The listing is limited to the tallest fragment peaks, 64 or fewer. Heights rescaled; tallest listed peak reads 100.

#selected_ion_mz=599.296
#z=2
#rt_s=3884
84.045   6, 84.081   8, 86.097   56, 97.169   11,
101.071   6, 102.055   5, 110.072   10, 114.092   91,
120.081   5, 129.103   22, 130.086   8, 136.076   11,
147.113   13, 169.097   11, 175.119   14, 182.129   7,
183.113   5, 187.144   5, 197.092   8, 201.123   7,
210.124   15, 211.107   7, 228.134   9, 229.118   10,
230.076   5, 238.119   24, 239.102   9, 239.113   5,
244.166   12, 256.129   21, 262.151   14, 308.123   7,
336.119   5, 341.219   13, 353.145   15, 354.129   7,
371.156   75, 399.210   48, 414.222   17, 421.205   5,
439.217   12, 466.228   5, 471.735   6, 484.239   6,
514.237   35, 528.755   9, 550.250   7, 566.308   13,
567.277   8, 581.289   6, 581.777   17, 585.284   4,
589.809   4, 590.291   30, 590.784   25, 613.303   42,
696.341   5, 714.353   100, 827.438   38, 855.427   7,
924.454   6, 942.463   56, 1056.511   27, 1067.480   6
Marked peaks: {"175.119": "y1 +R", "262.151": "y2 +S", "399.210": "y3 +H", "514.237": "y4 +D", "613.303": "y5 +V", "714.353": "y6 +T", "827.438": "y7 +L", "414.222": "y7^2", "942.463": "y8 +D", "471.735": "y8^2", "1056.511": "y9 +N", "528.755": "y9^2", "256.129": "b2 +(+42.01)-VN", "371.156": "b3 +D", "484.239": "b4 +L", "585.284": "b5 +T", "696.341": "y6-H2O", "924.454": "y8-H2O", "238.119": "b2-H2O", "239.102": "b2-NH3", "353.145": "b3-H2O", "354.129": "b3-NH3", "466.228": "b4-H2O", "567.277": "b5-H2O", "114.092": "a1", "228.134": "a2", "590.291": "precursor-H2O^2", "590.784": "precursor-NH3^2", "183.113": "int TV-H2O", "201.123": "int TV", "229.118": "int DL", "230.076": "int ND", "86.097": "L/I immonium", "110.072": "H immonium"}
Likeliest peptide: (+42.01)-VNDLTVDHSR
ID confidence: 55%
Measured neutral mass: 1196.577 Da

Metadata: The sample comes from Drosophila melanogaster. Sample conditions: strain: S2R+; material: cells; genotype: control knockdown (lacZ dsRNA). Cleavage enzyme: trypsin. For these measurements the instrument was Q Exactive Plus and fragmentation was done by HCD.